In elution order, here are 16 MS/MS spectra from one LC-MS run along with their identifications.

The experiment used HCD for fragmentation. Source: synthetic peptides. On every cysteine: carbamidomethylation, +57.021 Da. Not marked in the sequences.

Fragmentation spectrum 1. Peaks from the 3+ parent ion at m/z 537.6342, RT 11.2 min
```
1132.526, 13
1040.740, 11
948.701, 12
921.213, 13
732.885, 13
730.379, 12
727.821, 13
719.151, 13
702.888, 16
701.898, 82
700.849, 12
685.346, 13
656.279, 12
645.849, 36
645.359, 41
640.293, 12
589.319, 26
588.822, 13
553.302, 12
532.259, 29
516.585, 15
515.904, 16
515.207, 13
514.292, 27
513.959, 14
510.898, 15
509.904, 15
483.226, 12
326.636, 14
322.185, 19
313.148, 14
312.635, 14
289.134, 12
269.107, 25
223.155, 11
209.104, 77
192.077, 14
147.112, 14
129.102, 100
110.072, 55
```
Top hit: AHLIAHQRIHTGEK
Confidence: high
Lower-ranked matches: none close
Formula: C70H115N25O19
Monoisotopic mass: 1609.8801 Da
Error: +0.4 ppm
Share of listed intensity explained: 47%
Ion assignments:
147.11 → y1
553.30 → y9(2+)
588.82 → y10(2+)
645.36 → y11(2+)
701.90 → y12(2+)
209.10 → b2
322.19 → b3
732.89 → b13(2+)
129.10 → y1-18
110.07 → imm(H)

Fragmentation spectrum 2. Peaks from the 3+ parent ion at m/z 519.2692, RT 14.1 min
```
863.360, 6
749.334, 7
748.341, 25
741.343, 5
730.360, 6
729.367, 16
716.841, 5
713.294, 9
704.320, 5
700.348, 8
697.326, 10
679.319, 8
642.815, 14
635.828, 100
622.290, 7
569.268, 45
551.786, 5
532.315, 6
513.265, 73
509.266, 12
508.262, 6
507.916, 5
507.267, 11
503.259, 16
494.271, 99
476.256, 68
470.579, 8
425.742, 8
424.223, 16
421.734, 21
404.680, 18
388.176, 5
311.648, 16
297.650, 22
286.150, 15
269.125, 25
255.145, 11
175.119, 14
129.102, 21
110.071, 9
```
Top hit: ERPADQLSRGSSPR
Confidence: very high
Lower-ranked matches: none close
Formula: C62H106N24O23
Monoisotopic mass: 1554.7863 Da
Error: -0.3 ppm
Share of listed intensity explained: 68%
Ion assignments:
175.12 → y1
503.26 → y5
494.27 → y9(2+)
551.79 → y10(2+)
635.83 → y12(2+)
424.22 → y12(3+)
476.26 → y13(3+)
286.15 → b2
569.27 → b5
697.33 → b6
642.82 → b12(2+)
255.15 → y2-17
729.37 → y7-17
269.13 → b2-17
679.32 → b6-18
513.27 → precursor-18(3+)

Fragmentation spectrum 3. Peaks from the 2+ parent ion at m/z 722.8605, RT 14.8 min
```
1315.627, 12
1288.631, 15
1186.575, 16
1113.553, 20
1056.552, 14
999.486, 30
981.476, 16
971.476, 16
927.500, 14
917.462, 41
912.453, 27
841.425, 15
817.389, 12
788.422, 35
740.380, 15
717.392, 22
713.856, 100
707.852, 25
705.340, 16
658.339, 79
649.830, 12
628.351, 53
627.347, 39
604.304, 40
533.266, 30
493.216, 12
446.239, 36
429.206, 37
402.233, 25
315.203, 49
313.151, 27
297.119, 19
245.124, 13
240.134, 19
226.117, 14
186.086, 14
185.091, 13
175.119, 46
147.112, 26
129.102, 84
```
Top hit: EGQGREALASPSSR
Confidence: very high
Lower-ranked matches: none close
Formula: C57H97N21O23
Monoisotopic mass: 1443.7066 Da
Error: -0.1 ppm
Share of listed intensity explained: 57%
Ion assignments:
175.12 → y1
446.24 → y4
533.27 → y5
604.30 → y6
717.39 → y7
788.42 → y8
917.46 → y9
658.34 → y13(2+)
841.43 → b8
912.45 → b9
999.49 → b10
245.12 → y2-17
429.21 → y4-17
1056.55 → y10-17
1113.55 → y11-17
649.83 → y13-17(2+)
297.12 → b3-18
981.48 → b10-18
713.86 → precursor-18(2+)
185.09 → internal-SP
186.09 → internal-GQ

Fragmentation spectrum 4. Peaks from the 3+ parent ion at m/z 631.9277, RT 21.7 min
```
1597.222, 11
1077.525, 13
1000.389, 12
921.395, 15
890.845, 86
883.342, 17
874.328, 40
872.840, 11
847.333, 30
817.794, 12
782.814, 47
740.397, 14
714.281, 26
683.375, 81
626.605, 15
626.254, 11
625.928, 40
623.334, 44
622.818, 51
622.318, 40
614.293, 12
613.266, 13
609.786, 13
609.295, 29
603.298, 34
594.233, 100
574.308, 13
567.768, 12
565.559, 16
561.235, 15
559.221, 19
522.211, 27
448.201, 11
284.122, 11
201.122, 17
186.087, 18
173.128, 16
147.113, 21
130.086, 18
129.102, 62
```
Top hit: ISEHDQCEWRCMDK
Confidence: high
Lower-ranked matches: none close
Formula: C76H116N24O27S3
Monoisotopic mass: 1892.7604 Da
Error: +0.5 ppm
Share of listed intensity explained: 51%
Ion assignments:
147.11 → y1
448.20 → y6(2+)
714.28 → y10(2+)
782.81 → y11(2+)
522.21 → y11(3+)
847.33 → y12(2+)
890.85 → y13(2+)
594.23 → y13(3+)
201.12 → b2
874.33 → b13(2+)
129.10 → y1-18
130.09 → y1-17
173.13 → a2
625.93 → precursor-18(3+)
626.25 → precursor-17(3+)

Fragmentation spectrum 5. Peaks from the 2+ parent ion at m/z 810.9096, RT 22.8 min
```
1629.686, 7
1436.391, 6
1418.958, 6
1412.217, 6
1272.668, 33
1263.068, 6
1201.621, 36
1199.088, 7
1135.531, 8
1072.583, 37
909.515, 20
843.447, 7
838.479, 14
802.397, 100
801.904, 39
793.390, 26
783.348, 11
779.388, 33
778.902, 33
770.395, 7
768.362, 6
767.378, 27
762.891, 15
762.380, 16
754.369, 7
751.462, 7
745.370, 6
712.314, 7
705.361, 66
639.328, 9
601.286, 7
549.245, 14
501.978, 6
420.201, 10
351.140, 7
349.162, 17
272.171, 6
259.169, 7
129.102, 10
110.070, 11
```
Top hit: PNHAEYASKYLTAR
Confidence: very high
Lower-ranked matches: none close
Formula: C72H109N21O22
Monoisotopic mass: 1619.8056 Da
Error: -0.6 ppm
Share of listed intensity explained: 61%
Ion assignments:
838.48 → y7
909.52 → y8
1072.58 → y9
1201.62 → y10
1272.67 → y11
705.36 → y12(2+)
762.38 → y13(2+)
349.16 → b3
420.20 → b4
549.25 → b5
712.31 → b6
783.35 → b7
801.90 → precursor-18(2+)
802.40 → precursor-17(2+)
110.07 → imm(H)

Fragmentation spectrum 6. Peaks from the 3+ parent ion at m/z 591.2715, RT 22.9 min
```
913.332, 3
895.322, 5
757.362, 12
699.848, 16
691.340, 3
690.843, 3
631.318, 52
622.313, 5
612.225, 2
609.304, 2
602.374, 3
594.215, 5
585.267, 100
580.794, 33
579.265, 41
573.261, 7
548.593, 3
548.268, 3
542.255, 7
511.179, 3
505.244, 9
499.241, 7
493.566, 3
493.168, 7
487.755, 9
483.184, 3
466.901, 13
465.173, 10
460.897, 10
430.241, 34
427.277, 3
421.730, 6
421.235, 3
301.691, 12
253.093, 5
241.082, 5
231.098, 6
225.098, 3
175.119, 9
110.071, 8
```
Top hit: EEDHTWDQESALRR
Confidence: very high
Lower-ranked matches: none close
Formula: C73H110N24O28
Monoisotopic mass: 1770.7921 Da
Error: +0.3 ppm
Share of listed intensity explained: 80%
Ion assignments:
175.12 → y1
602.37 → y5
301.69 → y5(2+)
430.24 → y7(2+)
487.76 → y8(2+)
580.79 → y9(2+)
631.32 → y10(2+)
699.85 → y11(2+)
466.90 → y11(3+)
757.36 → y12(2+)
505.24 → y12(3+)
511.18 → b4
612.23 → b5
913.33 → b7
427.28 → y3-17
421.24 → y7-18(2+)
421.73 → y7-17(2+)
622.31 → y10-18(2+)
690.84 → y11-18(2+)
691.34 → y11-17(2+)
241.08 → b2-18
493.17 → b4-18
594.22 → b5-18
895.32 → b7-18
231.10 → a2
483.18 → a4
585.27 → precursor-18(3+)
225.10 → internal-DH-28
253.09 → internal-DH
110.07 → imm(H)

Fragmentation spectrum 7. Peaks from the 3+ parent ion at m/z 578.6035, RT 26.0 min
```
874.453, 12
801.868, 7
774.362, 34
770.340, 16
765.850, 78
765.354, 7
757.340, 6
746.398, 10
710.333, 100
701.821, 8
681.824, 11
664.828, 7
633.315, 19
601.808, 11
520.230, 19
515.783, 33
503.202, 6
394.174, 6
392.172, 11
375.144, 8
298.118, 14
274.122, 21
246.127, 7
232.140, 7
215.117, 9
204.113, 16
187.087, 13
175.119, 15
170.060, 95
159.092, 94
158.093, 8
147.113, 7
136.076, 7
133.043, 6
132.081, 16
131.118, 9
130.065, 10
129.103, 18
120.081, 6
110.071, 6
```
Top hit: WQGCGDRQLLQCGR
Confidence: very high
Lower-ranked matches: none close
Formula: C70H112N26O22S2
Monoisotopic mass: 1732.7886 Da
Error: +0.0 ppm
Share of listed intensity explained: 66%
Ion assignments:
175.12 → y1
232.14 → y2
392.17 → y3
520.23 → y4
633.32 → y5
746.40 → y6
874.45 → y7
515.78 → y8(2+)
601.81 → y10(2+)
681.82 → y11(2+)
710.33 → y12(2+)
774.36 → y13(2+)
158.09 → y1-17
215.12 → y2-17
375.14 → y3-17
503.20 → y4-17
701.82 → y12-17(2+)
765.35 → y13-18(2+)
765.85 → y13-17(2+)
298.12 → b2-17
133.04 → imm(C(cam))
159.09 → imm(W)

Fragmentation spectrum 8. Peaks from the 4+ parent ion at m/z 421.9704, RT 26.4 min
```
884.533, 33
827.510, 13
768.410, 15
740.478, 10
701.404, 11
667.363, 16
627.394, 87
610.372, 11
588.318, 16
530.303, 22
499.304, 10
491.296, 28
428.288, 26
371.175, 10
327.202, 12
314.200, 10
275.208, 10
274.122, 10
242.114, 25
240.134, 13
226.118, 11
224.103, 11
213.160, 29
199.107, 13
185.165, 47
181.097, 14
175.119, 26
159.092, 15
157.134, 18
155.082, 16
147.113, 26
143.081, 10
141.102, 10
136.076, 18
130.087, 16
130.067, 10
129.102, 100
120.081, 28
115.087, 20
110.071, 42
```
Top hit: MAAIKESWTHNIQR
Confidence: high
Lower-ranked matches: none close
Formula: C73H117N23O21S
Monoisotopic mass: 1683.8515 Da
Error: +0.6 ppm
Share of listed intensity explained: 17%
Ion assignments:
175.12 → y1
530.30 → y4
667.36 → y5
768.41 → y6
274.12 → b3
110.07 → imm(H)
159.09 → imm(W)

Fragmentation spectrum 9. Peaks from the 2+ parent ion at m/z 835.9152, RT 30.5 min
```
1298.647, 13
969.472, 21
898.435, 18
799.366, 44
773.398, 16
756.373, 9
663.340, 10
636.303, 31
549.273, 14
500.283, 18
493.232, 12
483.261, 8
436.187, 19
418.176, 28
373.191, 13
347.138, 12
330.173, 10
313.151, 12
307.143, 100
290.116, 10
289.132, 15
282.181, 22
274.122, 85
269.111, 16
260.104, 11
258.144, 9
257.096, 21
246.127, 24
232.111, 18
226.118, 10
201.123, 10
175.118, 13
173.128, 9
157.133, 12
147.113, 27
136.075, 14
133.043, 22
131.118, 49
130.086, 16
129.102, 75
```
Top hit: LCVSNKAVYSLECK
Confidence: very high
Lower-ranked matches: none close
Formula: C71H119N19O23S2
Monoisotopic mass: 1669.8168 Da
Error: -0.5 ppm
Share of listed intensity explained: 73%
Ion assignments:
147.11 → y1
307.14 → y2
436.19 → y3
549.27 → y4
636.30 → y5
799.37 → y6
898.44 → y7
969.47 → y8
1298.65 → y11
274.12 → b2
373.19 → b3
773.40 → b7
129.10 → y1-18
130.09 → y1-17
289.13 → y2-18
290.12 → y2-17
418.18 → y3-18
756.37 → b7-17
246.13 → a2
173.13 → internal-SL-28
201.12 → internal-SL
347.14 → internal-CVS
493.23 → internal-YSLE
133.04 → imm(C(cam))
136.08 → imm(Y)

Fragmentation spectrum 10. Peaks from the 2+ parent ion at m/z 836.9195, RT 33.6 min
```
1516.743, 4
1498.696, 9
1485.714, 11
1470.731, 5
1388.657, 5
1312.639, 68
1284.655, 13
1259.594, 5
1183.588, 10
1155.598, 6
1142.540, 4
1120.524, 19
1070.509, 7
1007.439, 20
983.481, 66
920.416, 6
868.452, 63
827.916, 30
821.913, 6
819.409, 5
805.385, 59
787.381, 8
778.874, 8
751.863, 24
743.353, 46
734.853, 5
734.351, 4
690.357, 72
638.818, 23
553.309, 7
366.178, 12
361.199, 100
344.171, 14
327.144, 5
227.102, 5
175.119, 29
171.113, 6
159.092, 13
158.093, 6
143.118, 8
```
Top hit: VAPERLSDDSLEWR
Confidence: very high
Lower-ranked matches: none close
Formula: C72H113N21O25
Monoisotopic mass: 1671.8216 Da
Error: +1.7 ppm
Share of listed intensity explained: 91%
Ion assignments:
175.12 → y1
361.20 → y2
690.36 → y5
805.39 → y6
920.42 → y7
1007.44 → y8
1120.52 → y9
638.82 → y10(2+)
751.86 → y12(2+)
787.38 → y13(2+)
171.11 → b2
553.31 → b5
868.45 → b8
983.48 → b9
1070.51 → b10
1183.59 → b11
1312.64 → b12
158.09 → y1-17
344.17 → y2-17
1259.59 → y10-17
1388.66 → y11-17
1485.71 → y12-17
743.35 → y12-17(2+)
778.87 → y13-17(2+)
143.12 → a2
1155.60 → a11
827.92 → precursor-18(2+)
227.10 → internal-PE
159.09 → imm(W)

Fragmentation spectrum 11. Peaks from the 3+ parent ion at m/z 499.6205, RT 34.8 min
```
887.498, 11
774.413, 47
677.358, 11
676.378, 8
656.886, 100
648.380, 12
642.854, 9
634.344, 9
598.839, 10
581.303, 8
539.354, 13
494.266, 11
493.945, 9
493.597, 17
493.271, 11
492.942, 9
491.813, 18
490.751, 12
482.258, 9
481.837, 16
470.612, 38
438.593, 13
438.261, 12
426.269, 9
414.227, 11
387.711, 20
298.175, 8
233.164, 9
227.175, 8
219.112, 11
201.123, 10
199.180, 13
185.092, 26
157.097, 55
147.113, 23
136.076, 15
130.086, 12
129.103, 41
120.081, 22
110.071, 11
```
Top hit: SPPTVKLPPNFTAK
Confidence: high
Lower-ranked matches: none close
Formula: C70H113N17O19
Monoisotopic mass: 1495.8399 Da
Error: -0.1 ppm
Share of listed intensity explained: 68%
Ion assignments:
147.11 → y1
677.36 → y6
774.41 → y7
387.71 → y7(2+)
887.50 → y8
656.89 → y12(2+)
438.26 → y12(3+)
470.61 → y13(3+)
185.09 → b2
482.26 → b5
129.10 → y1-18
130.09 → y1-17
201.12 → y2-17
157.10 → a2
493.95 → precursor-17(3+)
298.18 → internal-PTV
426.27 → internal-PTVK
539.35 → internal-PTVKL
120.08 → imm(F)
438.59 → y12(3+) iso1

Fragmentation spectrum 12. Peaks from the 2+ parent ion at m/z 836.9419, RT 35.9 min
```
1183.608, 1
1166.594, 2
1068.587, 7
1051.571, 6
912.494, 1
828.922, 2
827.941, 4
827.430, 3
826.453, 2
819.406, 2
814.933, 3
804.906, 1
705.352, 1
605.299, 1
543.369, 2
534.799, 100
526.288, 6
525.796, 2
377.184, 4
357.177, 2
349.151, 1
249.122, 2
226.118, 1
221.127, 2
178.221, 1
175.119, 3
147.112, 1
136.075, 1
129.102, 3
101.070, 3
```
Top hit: TFQIDPQNGEVRLR
Confidence: high
Lower-ranked matches: none close
Formula: C72H117N23O23
Monoisotopic mass: 1671.8693 Da
Error: -0.0 ppm
Share of listed intensity explained: 88%
Ion assignments:
175.12 → y1
543.37 → y4
1068.59 → y9
534.80 → y9(2+)
1183.61 → y10
249.12 → b2
377.18 → b3
605.30 → b5
826.45 → y7-17
1051.57 → y9-17
525.80 → y9-18(2+)
526.29 → y9-17(2+)
1166.59 → y10-17
221.13 → a2
827.94 → precursor-18(2+)
226.12 → internal-PQ
357.18 → internal-QID
101.07 → imm(Q)

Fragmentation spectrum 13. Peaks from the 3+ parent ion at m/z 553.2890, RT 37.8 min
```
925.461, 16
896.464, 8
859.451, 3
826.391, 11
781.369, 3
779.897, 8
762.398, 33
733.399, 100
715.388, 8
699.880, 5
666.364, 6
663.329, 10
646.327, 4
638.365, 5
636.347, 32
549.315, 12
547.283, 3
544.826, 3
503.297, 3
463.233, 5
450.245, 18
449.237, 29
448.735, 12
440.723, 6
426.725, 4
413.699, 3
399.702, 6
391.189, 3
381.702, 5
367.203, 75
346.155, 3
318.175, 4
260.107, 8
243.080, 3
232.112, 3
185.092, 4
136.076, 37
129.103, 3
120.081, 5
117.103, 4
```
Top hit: VCGKAFVYPSVFQR
Confidence: very high
Lower-ranked matches: none close
Formula: C77H116N20O19S
Monoisotopic mass: 1656.8446 Da
Error: +0.3 ppm
Share of listed intensity explained: 80%
Ion assignments:
450.25 → y3
549.32 → y4
636.35 → y5
733.40 → y6
367.20 → y6(2+)
896.46 → y7
448.74 → y7(2+)
699.88 → y12(2+)
779.90 → y13(2+)
260.11 → b2
663.33 → b6
762.40 → b7
381.70 → b7(2+)
925.46 → b8
463.23 → b8(2+)
715.39 → y6-18
232.11 → a2
547.28 → precursor-18(3+)
185.09 → internal-PS
346.16 → internal-CGK
120.08 → imm(F)
136.08 → imm(Y)

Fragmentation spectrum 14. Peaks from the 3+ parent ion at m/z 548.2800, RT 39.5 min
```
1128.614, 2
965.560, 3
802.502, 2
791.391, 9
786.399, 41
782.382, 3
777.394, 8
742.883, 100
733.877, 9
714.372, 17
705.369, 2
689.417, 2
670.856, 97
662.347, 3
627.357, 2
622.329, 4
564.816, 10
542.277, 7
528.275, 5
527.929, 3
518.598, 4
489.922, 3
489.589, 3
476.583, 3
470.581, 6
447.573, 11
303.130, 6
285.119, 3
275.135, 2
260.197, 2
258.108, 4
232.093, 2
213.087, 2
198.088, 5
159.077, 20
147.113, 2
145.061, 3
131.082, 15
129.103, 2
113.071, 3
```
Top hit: ASGSPDYYLRLCLK
Confidence: very high
Lower-ranked matches: none close
Formula: C73H115N19O22S
Monoisotopic mass: 1641.8185 Da
Error: -0.2 ppm
Share of listed intensity explained: 87%
Ion assignments:
147.11 → y1
260.20 → y2
689.42 → y5
802.50 → y6
965.56 → y7
1128.61 → y8
564.82 → y8(2+)
622.33 → y9(2+)
670.86 → y10(2+)
714.37 → y11(2+)
476.58 → y11(3+)
742.88 → y12(2+)
786.40 → y13(2+)
159.08 → b2
303.13 → b4
129.10 → y1-18
662.35 → y10-17(2+)
705.37 → y11-18(2+)
733.88 → y12-18(2+)
777.39 → y13-18(2+)
198.09 → b3-18
285.12 → b4-18
131.08 → a2
275.14 → a4
542.28 → precursor-18(3+)
145.06 → internal-SG
213.09 → internal-PD
232.09 → internal-SGS

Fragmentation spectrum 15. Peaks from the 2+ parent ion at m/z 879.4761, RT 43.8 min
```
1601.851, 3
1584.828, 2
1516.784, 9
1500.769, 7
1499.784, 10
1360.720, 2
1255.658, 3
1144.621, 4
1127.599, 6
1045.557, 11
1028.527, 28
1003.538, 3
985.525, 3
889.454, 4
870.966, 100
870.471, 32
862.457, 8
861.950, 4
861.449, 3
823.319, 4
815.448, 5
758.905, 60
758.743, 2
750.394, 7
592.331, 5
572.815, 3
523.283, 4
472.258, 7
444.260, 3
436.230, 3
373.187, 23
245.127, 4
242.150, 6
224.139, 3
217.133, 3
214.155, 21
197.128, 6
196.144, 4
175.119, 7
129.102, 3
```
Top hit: QIPFQVPNIERNFR
Confidence: very high
Lower-ranked matches: none close
Formula: C80H124N24O21
Monoisotopic mass: 1756.9373 Da
Error: +0.2 ppm
Share of listed intensity explained: 85%
Ion assignments:
175.12 → y1
436.23 → y3
592.33 → y4
1045.56 → y8
523.28 → y8(2+)
1144.62 → y9
572.82 → y9(2+)
758.91 → y12(2+)
815.45 → y13(2+)
242.15 → b2
1028.53 → y8-17
1127.60 → y9-17
1255.66 → y10-17
1499.78 → y12-17
750.39 → y12-17(2+)
224.14 → b2-18
214.16 → a2
870.47 → precursor-18(2+)
870.97 → precursor-17(2+)
197.13 → internal-VP
217.13 → internal-PF-28
245.13 → internal-PF
373.19 → internal-PFQ
472.26 → internal-PFQV

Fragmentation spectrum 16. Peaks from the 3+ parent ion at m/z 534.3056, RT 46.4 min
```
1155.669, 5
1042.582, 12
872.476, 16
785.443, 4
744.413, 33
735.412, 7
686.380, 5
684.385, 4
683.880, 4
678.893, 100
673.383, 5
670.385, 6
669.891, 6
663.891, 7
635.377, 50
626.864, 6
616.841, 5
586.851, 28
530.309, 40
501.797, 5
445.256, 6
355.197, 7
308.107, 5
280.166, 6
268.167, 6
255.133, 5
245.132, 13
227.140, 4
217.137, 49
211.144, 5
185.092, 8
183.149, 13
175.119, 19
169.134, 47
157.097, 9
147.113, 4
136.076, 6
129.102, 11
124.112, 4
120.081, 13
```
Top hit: IMSPLGISVLRCVR
Confidence: very high
Lower-ranked matches: none close
Formula: C69H125N21O18S2
Monoisotopic mass: 1599.8953 Da
Error: -0.2 ppm
Share of listed intensity explained: 78%
Ion assignments:
175.12 → y1
445.26 → y7(2+)
501.80 → y8(2+)
530.31 → y9(2+)
586.85 → y10(2+)
635.38 → y11(2+)
678.89 → y12(2+)
744.41 → y13(2+)
245.13 → b2
686.38 → y5-17
785.44 → y6-17
872.48 → y7-17
1042.58 → y9-17
1155.67 → y10-17
626.86 → y11-17(2+)
669.89 → y12-18(2+)
670.39 → y12-17(2+)
735.41 → y13-18(2+)
217.14 → a2
157.10 → internal-SP-28
183.15 → internal-PL-28
185.09 → internal-SP
211.14 → internal-PL
268.17 → internal-PLG
355.20 → internal-SPLG